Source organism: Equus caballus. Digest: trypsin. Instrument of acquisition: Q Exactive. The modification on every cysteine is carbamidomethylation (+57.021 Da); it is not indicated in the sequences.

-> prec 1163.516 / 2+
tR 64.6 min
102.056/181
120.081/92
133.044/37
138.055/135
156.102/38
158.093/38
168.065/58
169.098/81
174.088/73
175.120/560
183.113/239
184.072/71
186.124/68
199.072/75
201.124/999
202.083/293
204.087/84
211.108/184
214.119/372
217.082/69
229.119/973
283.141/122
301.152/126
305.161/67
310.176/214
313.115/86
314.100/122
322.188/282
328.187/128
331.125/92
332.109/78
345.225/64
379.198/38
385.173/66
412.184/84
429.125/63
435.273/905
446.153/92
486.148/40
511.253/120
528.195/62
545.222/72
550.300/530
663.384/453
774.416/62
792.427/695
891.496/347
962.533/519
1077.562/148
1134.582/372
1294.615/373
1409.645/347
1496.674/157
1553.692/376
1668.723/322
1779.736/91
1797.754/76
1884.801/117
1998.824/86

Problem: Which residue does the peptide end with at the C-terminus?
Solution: The residue is arginine (R).

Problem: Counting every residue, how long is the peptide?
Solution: 21 amino acid residues.

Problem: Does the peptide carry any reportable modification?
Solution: No, nothing to report.

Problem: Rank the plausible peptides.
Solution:
1. EVVNSEDGSDCGDAVELDLFR (0.99)

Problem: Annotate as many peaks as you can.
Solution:
m/z 102.056: a1
m/z 120.081: imm(F)
m/z 133.044: imm(C(cam))
m/z 158.093: y1-NH3
m/z 174.088: int. NS-CO
m/z 175.120: y1
m/z 184.072: int. NS-H2O
m/z 186.124: int. VN-CO
m/z 199.072: int. SE-H2O
m/z 201.124: a2
m/z 202.083: int. NS
m/z 211.108: b2-H2O
m/z 214.119: int. VN
m/z 217.082: int. SE
m/z 229.119: b2
m/z 283.141: int. VNS-H2O
m/z 301.152: int. VNS
m/z 305.161: y2-NH3
m/z 310.176: b3-H2O
m/z 313.115: int. NSE-H2O
m/z 314.100: int. SED-H2O
m/z 322.188: y2
m/z 328.187: b3
m/z 331.125: int. NSE
m/z 332.109: int. SED
m/z 435.273: y3
m/z 446.153: int. NSED
m/z 511.253: b5-H2O
m/z 550.300: y4
m/z 663.384: y5
m/z 774.416: y6-H2O
m/z 792.427: y6
m/z 891.496: y7
m/z 962.533: y8
m/z 1077.562: y9
m/z 1134.582: y10
m/z 1294.615: y11
m/z 1409.645: y12
m/z 1496.674: y13
m/z 1553.692: y14
m/z 1668.723: y15
m/z 1797.754: y16
m/z 1884.801: y17
m/z 1998.824: y18

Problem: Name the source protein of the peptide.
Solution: Fibrinogen alpha chain (Q7M2U4), residues 218 to 238 (shared; other genes: 1).